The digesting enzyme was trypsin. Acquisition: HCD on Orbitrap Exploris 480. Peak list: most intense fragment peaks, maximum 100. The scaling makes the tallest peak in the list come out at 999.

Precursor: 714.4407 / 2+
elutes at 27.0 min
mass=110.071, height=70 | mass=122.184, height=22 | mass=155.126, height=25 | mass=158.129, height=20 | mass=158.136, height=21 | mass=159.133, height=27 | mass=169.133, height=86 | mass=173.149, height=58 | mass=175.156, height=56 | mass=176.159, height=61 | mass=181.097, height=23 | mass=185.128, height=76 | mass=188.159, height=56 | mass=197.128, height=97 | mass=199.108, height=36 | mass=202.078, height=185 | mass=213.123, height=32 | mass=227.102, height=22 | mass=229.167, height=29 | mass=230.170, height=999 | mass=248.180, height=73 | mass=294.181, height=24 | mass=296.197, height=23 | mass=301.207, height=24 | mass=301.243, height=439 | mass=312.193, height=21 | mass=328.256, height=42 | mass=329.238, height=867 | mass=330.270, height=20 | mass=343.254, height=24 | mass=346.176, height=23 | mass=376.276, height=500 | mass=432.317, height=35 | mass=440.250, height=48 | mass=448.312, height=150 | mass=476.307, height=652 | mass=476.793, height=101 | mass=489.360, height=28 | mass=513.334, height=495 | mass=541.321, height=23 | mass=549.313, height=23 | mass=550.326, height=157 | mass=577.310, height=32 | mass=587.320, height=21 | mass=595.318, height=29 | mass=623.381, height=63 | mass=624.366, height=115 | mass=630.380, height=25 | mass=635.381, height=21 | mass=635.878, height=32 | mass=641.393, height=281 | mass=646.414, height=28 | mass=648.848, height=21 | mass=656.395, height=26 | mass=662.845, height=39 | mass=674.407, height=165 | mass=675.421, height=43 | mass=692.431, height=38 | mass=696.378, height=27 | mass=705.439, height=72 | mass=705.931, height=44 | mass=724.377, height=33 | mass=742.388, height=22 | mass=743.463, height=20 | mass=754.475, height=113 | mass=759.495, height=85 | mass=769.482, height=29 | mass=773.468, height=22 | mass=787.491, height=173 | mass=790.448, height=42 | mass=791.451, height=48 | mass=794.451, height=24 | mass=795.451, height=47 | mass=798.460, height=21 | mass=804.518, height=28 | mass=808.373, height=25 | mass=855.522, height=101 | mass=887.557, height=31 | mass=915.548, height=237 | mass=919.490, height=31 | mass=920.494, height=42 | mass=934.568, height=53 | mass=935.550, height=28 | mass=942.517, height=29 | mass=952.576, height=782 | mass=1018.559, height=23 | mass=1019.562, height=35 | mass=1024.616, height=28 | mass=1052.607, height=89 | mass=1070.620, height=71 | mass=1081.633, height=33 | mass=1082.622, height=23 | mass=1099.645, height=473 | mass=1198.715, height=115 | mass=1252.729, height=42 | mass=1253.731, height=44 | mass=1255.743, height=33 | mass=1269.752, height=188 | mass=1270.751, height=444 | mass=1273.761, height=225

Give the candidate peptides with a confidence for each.
[TMT6plex]-VFPTIQHK[TMT6plex] [99%]

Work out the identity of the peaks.
imm. H = 110.071, int PT-H2O = 181.097, int PT = 199.108, whole tag = 230.170, int PTI-H2O = 294.181, a1 = 301.243, int PTI = 312.193, b1 = 329.238, int FPT = 346.176, y1 = 376.276, int PTIQ = 440.250, a2 = 448.312, b2 = 476.307, y6²⁺ = 476.793, y2 = 513.334, y7-H2O²⁺ = 541.321, y7²⁺ = 550.326, int PTIQH = 577.310, y3-H2O = 623.381, y3-NH3 = 624.366, y3 = 641.393, a4 = 646.414, b4-H2O = 656.395, b4 = 674.407, precursor-H2O²⁺ = 705.439, precursor-NH3²⁺ = 705.931, y4 = 754.475, a5 = 759.495, b5-H2O = 769.482, b5 = 787.491, y5 = 855.522, a6 = 887.557, b6 = 915.548, y6-H2O = 934.568, y6-NH3 = 935.550, y6 = 952.576, a7 = 1024.616, b7 = 1052.607, y7-H2O = 1081.633, y7-NH3 = 1082.622, y7 = 1099.645